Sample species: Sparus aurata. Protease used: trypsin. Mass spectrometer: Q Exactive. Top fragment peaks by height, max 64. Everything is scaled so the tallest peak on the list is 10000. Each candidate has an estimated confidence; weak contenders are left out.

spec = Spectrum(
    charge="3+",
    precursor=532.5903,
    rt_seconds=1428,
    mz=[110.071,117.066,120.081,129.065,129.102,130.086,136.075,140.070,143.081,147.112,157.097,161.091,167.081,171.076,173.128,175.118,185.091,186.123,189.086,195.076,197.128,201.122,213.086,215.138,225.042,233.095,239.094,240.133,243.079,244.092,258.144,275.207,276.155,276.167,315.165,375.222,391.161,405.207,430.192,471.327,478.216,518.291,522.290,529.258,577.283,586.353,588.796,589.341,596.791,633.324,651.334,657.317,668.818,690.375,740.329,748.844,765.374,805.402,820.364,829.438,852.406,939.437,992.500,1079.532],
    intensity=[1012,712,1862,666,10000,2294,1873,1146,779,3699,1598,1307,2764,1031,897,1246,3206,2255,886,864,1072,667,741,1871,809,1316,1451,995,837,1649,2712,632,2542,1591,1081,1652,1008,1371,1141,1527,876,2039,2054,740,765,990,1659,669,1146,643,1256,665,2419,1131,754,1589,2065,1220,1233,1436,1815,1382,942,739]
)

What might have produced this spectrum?
- VGKEDQSSNEFVEK (prob. 99%)

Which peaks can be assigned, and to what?
m/z 129.102: a2
m/z 147.112: y1
m/z 258.144: y2-H2O
m/z 276.155: y2
m/z 130.086: y1-NH3
m/z 186.123: int(GK)
m/z 765.374: y6
m/z 522.290: y4
m/z 120.081: F immonium
m/z 852.406: y7
m/z 375.222: y3
m/z 244.092: int(DQ)
m/z 157.097: b2
m/z 748.844: y13(2+)
m/z 939.437: y8
m/z 651.334: y5
m/z 430.192: int(GKED)
m/z 315.165: int(GKE)
m/z 391.161: int(NEF)
m/z 740.329: y13-NH3(2+)
m/z 529.258: b5
m/z 657.317: b6
m/z 633.324: y5-H2O

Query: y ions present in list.
y1, y2, y3, y4, y5, y6, y7, y8 and y13.

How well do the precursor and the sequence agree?
From the calculated m/z, 532.5898, an error of +1.0 ppm follows.

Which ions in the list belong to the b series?
b2, b5 and b6.

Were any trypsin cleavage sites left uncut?
1 skipped, after K3.